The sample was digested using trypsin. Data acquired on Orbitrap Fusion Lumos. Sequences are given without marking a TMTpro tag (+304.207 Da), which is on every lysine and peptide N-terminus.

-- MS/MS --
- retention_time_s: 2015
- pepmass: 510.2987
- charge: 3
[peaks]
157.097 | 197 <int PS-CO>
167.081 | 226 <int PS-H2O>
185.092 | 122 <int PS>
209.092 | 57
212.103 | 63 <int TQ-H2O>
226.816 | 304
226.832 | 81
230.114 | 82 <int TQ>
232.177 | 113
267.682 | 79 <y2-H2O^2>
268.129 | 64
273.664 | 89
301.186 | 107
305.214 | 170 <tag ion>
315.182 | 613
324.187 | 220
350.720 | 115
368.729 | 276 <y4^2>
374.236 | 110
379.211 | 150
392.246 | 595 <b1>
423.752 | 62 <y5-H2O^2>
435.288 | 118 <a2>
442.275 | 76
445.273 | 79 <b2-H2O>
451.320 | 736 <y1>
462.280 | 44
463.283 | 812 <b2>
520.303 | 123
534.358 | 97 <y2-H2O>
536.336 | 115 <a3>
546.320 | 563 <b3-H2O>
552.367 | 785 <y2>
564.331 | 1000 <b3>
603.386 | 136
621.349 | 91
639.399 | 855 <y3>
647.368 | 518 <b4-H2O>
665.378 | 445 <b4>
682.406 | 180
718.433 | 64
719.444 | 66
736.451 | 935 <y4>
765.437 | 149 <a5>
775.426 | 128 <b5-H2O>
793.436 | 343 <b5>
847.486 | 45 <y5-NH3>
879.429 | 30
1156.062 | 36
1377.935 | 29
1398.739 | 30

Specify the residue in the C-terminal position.
Lysine, symbol K.

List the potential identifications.
SATTQPSTK (99%)